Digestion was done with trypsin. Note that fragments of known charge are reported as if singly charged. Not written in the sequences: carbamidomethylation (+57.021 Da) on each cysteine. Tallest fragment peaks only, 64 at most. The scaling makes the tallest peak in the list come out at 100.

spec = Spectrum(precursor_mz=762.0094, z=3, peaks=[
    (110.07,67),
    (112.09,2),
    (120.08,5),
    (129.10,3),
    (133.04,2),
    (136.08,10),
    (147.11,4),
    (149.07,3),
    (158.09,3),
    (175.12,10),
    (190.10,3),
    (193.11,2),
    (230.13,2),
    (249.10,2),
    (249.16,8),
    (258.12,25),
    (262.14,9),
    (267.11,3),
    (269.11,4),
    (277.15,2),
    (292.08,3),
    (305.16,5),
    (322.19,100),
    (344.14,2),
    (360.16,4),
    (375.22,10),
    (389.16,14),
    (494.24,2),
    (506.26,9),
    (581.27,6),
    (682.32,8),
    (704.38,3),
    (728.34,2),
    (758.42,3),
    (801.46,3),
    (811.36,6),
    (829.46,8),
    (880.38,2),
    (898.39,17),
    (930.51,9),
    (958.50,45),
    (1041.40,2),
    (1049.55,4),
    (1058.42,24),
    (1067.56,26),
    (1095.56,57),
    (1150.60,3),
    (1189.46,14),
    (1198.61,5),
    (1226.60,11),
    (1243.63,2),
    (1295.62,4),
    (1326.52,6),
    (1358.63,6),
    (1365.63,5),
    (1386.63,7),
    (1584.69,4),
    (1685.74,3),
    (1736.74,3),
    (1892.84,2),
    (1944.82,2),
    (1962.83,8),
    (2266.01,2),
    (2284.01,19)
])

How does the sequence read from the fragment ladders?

Precursor (3+) at m/z 762.0094: neutral mass 2283.006 Da.

y-ion ladder, read starting at the C-terminus, from H2O plus a proton (19.018):
y1 175.12: +156.10 = R
y2 322.19: +147.07 = F
y4 494.24: +172.05 = maybe D + G; order not shown
y5 581.27: +87.03 = S
y6 682.32: +101.05 = T
y7 811.36: +129.04 = E
y8 898.39: +87.03 = S
y9 1058.42: +160.03 = C(+57.02)
y10 1189.46: +131.04 = M
y11 1326.52: +137.06 = H
y ion 1736.74: +410.22 = residues not identified by this step
y ion 1892.84: +156.10 = R
Last y ion to MH+: 391.17 = residues not identified by this step

The b-ion series, read from the N-terminus, with a start of 1.007 (one proton):
b2 277.15: +276.14 = maybe L/I + Y; order not shown
b ion 758.42: +481.27 = residues not identified by this step
b ion 829.46: +71.04 = A
b ion 958.50: +129.04 = E
b ion 1095.56: +137.06 = H
b ion 1226.60: +131.04 = M
b ion 1386.63: +160.03 = C(+57.02)
b ion 1962.83: +576.20 = residues not identified by this step
Difference between MH+ less water and the last b ion: 303.17 = maybe F + R; order not shown

From b 277.15, y 1892.84 and the neutral mass: 115.03 = D
From b 758.42, y 1736.74 and the neutral mass: 210.14 = maybe L/I + P; order not shown

So far the sequence reads [gap 276.14]DR[gap 210.14]AEHMCSETS[gap 172.05]FR, with masses in place of the unread parts.

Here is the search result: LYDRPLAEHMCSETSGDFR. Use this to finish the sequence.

The gap of 276.14 is LY, calculated 276.147.
The gap of 210.14 is PL, calculated 210.137.
The gap of 172.05 is GD, calculated 172.048.
The whole peptide comes to 2283.005 Da, against 2283.006 measured.

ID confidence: very strong
Matched peaks:
175.12: y1 +R
322.19: y2 +F
494.24: y4 +GD
581.27: y5 +S
682.32: y6 +T
811.36: y7 +E
898.39: y8 +S
1058.42: y9 +C
1189.46: y10 +M
1326.52: y11 +H
1736.74: y15
1892.84: y16 +R
277.15: b2 +LY
758.42: b6
829.46: b7 +A
958.50: b8 +E
1095.56: b9 +H
1226.60: b10 +M
1386.63: b11 +C
1962.83: b17
158.09: y1-NH3
305.16: y2-NH3
880.38: y8-H2O
1041.40: y9-NH3
1584.69: b13-H2O
1685.74: b14-H2O
1944.82: b17-H2O
249.16: a2
801.46: a7
930.51: a8
1067.56: a9
1198.61: a10
1358.63: a11
2284.01: p
249.10: int. EH-H2O
267.11: int. EH
269.11: int. HM
292.08: int. MC
110.07: immonium H
112.09: immonium R-NH3
120.08: immonium F
133.04: immonium C(cam)
136.08: immonium Y